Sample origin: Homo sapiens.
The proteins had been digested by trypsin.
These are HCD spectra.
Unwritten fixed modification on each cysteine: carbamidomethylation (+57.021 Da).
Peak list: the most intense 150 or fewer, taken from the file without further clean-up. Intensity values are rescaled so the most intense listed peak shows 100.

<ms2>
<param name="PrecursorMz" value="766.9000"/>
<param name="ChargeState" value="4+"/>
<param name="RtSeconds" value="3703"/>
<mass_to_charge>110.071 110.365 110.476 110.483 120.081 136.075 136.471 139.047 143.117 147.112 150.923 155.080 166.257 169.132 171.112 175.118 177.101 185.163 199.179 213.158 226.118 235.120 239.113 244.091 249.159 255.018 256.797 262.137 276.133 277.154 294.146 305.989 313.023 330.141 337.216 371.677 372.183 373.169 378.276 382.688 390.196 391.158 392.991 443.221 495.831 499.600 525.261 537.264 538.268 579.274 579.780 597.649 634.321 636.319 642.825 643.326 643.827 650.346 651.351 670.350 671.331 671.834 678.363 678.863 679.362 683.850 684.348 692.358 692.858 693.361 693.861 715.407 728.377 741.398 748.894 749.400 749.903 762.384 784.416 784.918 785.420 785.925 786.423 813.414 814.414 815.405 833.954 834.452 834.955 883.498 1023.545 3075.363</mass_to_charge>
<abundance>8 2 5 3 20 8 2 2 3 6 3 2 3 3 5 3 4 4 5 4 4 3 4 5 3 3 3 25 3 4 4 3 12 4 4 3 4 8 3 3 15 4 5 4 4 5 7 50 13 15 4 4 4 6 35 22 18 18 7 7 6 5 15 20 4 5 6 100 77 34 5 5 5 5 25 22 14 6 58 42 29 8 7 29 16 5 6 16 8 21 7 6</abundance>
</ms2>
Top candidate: ILHTAWHPVDNVIAVAATN[+0.9840]NLYIFQDK, probability 0.50; ILHTAWHPVDNVIAVAATNN[+0.9840]LYIFQDK, probability 0.40
Localization is not certain.
Protein: Serine/threonine-protein phosphatase 2A 55 kDa regulatory subunit B delta isoform (PPP2R2D, Q66LE6)
Residues: 425-451
Species: Homo sapiens
Observed mass: 3063.571 Da
Fragment ions (first sequence): b_12++ at 692.36, b_12++ iso1 at 692.86, b_14++ at 784.42, y_4 at 537.26, b_14++ iso1 at 784.92, b_11++ at 642.83, b_12++ iso2 at 693.36, b_14++ iso2 at 785.42, y_6 at 813.41, y_2 at 262.14, b_13++ at 748.89, b_11++ iso1 at 643.33, b_13++ iso1 at 749.40, imm F at 120.08, b_11++ iso2 at 643.83, y_5 at 650.35, y_6 iso1 at 814.41, y_3 at 390.20, b_13++ iso2 at 749.90, y_4 iso1 at 538.27, imm Y at 136.08, y_3-NH3 at 373.17, b_14++ iso3 at 785.93, imm H at 110.07, internal PVDNV at 525.26, y_5 iso1 at 651.35, b_15++ at 833.95, y_1 at 147.11, b_12-NH3++ iso1 at 684.35, precursor-H2O++++ at 762.38, b_12++ iso3 at 693.86, b_12-NH3++ at 683.85, b_13+++ at 499.60, internal QD at 244.09, a_2 at 199.18, internal AV at 171.11, internal HT at 239.11, internal LY at 277.15, internal VI-CO at 185.16, y_3-H2O at 372.18, internal FQD at 391.16, internal VI at 213.16, internal FQ at 276.13, internal LY-CO at 249.16, internal AV-CO at 143.12